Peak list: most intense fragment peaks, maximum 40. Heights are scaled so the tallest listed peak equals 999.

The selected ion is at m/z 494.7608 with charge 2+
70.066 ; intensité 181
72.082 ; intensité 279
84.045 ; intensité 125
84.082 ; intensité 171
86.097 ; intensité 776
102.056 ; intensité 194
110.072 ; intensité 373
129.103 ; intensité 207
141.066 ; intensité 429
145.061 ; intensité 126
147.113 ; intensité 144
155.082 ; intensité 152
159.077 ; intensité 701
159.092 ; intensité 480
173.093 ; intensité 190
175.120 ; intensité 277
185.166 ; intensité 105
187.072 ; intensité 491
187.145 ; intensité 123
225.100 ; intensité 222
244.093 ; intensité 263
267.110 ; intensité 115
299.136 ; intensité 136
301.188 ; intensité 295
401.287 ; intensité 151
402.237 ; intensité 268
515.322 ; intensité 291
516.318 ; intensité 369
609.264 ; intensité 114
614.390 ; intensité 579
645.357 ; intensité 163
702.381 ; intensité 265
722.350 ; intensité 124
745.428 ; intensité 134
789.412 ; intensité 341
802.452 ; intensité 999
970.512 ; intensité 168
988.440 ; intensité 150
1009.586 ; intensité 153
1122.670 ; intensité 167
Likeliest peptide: GEGMVLTGPK (confidence 99%)
PTMs: none
Precursor error: +1.1 ppm
Share of listed intensity explained: 57%
Protein: DNA-directed RNA polymerase subunit beta' (rpoC, A0A7H8UAG5)
Protein positions: 522-531
Organism: Enterobacter cloacae
Measured neutral mass: 987.507 Da
Explained peaks:
147.113 → y1
301.188 → y3
402.237 → y4
515.322 → y5
614.390 → y6
745.428 → y7
802.452 → y8
187.072 → b2
244.093 → b3
129.103 → y1-18
159.077 → a2
155.082 → int GP
70.066 → imm(P)
72.082 → imm(V)
84.045 → imm(E-18)
84.082 → imm(K-17)
86.097 → imm(L/I)
102.056 → imm(E)

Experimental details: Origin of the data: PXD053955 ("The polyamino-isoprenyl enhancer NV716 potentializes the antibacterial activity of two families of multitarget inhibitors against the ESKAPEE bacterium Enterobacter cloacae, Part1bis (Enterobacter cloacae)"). The sample comes from Enterobacter cloacae. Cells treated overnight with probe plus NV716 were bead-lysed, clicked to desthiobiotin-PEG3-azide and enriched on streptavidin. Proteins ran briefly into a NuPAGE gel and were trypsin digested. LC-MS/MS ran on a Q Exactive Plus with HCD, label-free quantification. Conditions of this sample: strain: ATCC 23355; material: cell lysate; extract: streptavidin enrichment of click-labelled proteins. The protease used was trypsin. Instrument = Q Exactive Plus. Fragments with a clear isotope pattern were recalculated as singly charged ions.